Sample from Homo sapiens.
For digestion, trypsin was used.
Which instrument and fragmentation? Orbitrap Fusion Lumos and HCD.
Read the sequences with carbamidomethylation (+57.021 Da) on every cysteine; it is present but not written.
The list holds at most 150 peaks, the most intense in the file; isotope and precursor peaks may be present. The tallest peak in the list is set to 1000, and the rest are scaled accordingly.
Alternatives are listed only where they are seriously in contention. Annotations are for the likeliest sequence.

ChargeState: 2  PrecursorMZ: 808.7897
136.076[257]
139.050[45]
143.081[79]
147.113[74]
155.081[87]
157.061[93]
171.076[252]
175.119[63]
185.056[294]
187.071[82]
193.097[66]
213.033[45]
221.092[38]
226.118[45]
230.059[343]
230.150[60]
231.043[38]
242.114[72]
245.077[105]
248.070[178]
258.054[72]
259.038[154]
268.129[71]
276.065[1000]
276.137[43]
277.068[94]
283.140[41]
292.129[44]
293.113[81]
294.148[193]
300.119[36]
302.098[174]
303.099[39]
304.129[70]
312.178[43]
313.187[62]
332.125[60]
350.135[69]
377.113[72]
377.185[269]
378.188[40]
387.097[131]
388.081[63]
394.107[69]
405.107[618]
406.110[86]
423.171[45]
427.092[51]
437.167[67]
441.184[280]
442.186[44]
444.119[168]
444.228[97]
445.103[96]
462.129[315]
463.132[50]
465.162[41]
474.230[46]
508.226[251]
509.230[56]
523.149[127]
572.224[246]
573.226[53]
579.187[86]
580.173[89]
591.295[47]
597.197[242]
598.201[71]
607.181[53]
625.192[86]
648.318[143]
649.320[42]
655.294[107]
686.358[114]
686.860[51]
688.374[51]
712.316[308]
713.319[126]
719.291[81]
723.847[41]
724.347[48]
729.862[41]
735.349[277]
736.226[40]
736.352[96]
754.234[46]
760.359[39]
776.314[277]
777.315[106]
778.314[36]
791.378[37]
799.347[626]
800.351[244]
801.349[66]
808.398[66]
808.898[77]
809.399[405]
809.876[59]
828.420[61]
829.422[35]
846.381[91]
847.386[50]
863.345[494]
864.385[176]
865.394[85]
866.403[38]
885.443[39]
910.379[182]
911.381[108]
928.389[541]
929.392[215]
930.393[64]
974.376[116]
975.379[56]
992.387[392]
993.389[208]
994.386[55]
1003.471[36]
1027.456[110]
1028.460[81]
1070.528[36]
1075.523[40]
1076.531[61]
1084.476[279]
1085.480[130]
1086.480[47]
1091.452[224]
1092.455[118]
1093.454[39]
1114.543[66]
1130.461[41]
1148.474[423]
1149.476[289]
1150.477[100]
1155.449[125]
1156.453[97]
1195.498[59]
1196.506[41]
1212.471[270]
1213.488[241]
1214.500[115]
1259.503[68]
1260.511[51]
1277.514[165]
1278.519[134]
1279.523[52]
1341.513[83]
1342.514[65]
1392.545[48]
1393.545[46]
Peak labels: 276.07 (b2), 799.35 (y7-CH4SO), 405.11 (b3), 928.39 (y8-CH4SO), 863.35 (y7), 1148.47 (y10-CH4SO), 992.39 (y8), 462.13 (b4), 712.32 (y6-CH4SO), 1149.48 (y10-CH4SO M+1), 441.18 (y3), 776.31 (y6), 1212.47 (y10), 377.19 (y3-CH4SO), 136.08 (imm Y), 508.23 (y4-CH4SO), 572.22 (y4), 800.35 (y7-CH4SO M+1), 597.20 (a5), 1091.45 (y9-CH4SO), 929.39 (y8-CH4SO M+1), 993.39 (y8 M+1), 294.15 (y2), 248.07 (a2), 302.10 (internal DEG), 444.12 (b4-H2O), 1277.51 (y11-CH4SO), 1278.52 (y11-CH4SO M+1), 387.10 (b3-H2O), 713.32 (y6-CH4SO M+1), 1155.45 (y9), 1092.46 (y9-CH4SO M+1), 974.38 (y8-H2O), 655.29 (y5-CH4SO), 777.32 (y6 M+1), 1150.48 (y10-CH4SO M+2), 1156.45 (y9 M+1), 277.07 (b2 M+1), 625.19 (b5), 406.11 (b3 M+1), 1341.51 (y11), 719.29 (y5), 147.11 (y1), 258.05 (b2-H2O), 377.11 (a3), 598.20 (a5 M+1), 350.14 (internal EGY), 437.17 (internal GYES), 801.35 (y7-CH4SO M+2), 1342.51 (y11 M+1), 930.39 (y8-CH4SO M+2), 230.15 (y2-CH4SO), 332.13 (internal EGY-H2O), 509.23 (y4-CH4SO M+1), 975.38 (y8-H2O M+1), 994.39 (y8 M+2), 573.23 (y4 M+1), 607.18 (b5-H2O), 1279.52 (y11-CH4SO M+2), 463.13 (b4 M+1), 1392.55 (y12-CH4SO), 1393.55 (y12-CH4SO M+1), 754.23 (b6), 423.17 (y7-H2O++), 292.13 (internal SGF), 442.19 (y3 M+1), 276.14 (y2-H2O), 465.16 (internal DEGY), 378.19 (y3-CH4SO M+1), 736.23 (b6-H2O), 303.10 (internal DEG M+1), 1093.45 (y9-CH4SO M+2), 778.31 (y6 M+2)
Likeliest peptide: CDEGYESGFMM(+15.99)M(+15.99)K
Estimated probability: 0.98
Chemical formula: C65H97N15O25S4 | Precursor error: -0.9 ppm | Cleavages seen: 11 of 12 | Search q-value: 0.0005 | Protein's organism: Homo sapiens | Order not shown by the fragments: C1-D2